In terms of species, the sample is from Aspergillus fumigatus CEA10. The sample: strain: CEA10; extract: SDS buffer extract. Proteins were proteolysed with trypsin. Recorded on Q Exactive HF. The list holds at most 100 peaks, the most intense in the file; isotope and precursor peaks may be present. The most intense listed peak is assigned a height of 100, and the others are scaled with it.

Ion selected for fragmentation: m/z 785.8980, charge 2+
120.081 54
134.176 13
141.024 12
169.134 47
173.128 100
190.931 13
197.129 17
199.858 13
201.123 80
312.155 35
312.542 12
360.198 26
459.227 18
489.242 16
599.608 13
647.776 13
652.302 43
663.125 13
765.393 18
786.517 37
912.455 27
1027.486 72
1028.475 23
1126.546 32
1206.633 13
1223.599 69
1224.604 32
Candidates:
* TVFPVDFIYEGQR - 99%
Calculated monoisotopic mass: 1569.7827 Da
Mass error: -0.8 ppm
Cleavages seen: 9 of 12
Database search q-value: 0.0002
Observed mass: 1569.781 Da
Stretches of unproven order: T1-V2, G11-R13
Matched peaks:
m/z 120.081: F immonium
m/z 169.134: internal PV-CO
m/z 173.128: a2
m/z 197.129: internal PV
m/z 201.123: b2
m/z 312.155: internal PVD
m/z 360.198: y3
m/z 489.242: y4
m/z 652.302: y5
m/z 765.393: y6
m/z 912.455: y7
m/z 1027.486: y8
m/z 1126.546: y9
m/z 1223.599: y10
m/z 1224.604: y10 isotope